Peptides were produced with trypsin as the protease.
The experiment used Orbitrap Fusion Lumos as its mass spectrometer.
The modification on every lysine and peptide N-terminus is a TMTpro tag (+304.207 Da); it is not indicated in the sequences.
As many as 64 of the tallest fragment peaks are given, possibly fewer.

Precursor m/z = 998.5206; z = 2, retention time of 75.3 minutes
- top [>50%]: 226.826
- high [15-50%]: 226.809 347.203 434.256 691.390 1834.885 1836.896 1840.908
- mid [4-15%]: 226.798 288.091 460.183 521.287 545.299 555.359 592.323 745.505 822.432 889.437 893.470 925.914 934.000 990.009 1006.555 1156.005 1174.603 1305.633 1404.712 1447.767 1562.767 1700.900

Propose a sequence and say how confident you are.
- ESAVMAITANELDTAR - almost certain

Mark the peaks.
347.20	y3
434.26	b1
521.29	b2
592.32	b3
691.39	b4
822.43	b5
889.44	y8
893.47	b6
990.01	precursor-17(2+)
1006.56	b7
1174.60	y11
1305.63	y12
1404.71	y13
1562.77	y15

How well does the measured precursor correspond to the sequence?
With a calculated m/z of 998.5206, the error comes to 0.0 ppm.

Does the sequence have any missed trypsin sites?
None.